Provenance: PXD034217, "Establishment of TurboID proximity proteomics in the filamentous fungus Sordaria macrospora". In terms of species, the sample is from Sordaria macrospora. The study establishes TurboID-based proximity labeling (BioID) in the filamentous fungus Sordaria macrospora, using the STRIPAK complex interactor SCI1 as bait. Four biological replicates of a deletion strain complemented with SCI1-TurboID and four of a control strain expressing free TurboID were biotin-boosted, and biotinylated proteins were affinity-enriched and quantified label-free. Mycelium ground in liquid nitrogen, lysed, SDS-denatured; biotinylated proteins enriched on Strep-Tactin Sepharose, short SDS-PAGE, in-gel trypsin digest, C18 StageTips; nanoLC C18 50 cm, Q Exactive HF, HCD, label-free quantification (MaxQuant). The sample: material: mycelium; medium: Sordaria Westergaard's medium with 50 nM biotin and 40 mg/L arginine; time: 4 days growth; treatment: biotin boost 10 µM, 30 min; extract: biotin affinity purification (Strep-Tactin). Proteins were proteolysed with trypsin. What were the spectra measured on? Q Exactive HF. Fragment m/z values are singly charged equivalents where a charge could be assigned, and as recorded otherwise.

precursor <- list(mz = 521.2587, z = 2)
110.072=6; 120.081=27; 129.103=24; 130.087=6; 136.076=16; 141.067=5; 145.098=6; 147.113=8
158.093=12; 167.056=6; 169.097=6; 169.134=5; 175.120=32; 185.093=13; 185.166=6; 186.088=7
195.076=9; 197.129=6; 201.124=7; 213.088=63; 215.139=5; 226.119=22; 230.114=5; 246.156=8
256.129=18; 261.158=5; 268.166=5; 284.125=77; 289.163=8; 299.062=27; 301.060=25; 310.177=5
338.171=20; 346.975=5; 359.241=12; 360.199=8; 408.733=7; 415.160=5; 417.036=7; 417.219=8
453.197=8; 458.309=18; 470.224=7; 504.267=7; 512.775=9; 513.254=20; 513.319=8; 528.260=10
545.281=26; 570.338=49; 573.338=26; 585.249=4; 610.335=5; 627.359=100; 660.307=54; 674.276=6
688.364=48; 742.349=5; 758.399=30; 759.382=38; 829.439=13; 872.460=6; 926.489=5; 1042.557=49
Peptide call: [Formyl]-SPAMGPIANR 60%; else S[Formyl]PAMGPIANR 25%
The peaks do not settle the modification site.
Measured neutral mass: 1040.503 Da
Fragment ions (first sequence): [(158.093, "y_1-NH3"), (169.097, "internal-PA"), (175.120, "y_1"), (185.093, "a_2"), (186.088, "internal-AN"), (195.076, "b_2-H2O"), (213.088, "b_2"), (256.129, "a_3"), (268.166, "internal-GPI"), (284.125, "b_3"), (289.163, "y_2"), (360.199, "y_3"), (570.338, "y_5"), (610.335, "y_6-NH3"), (627.359, "y_6"), (758.399, "y_7"), (829.439, "y_8"), (926.489, "y_9")]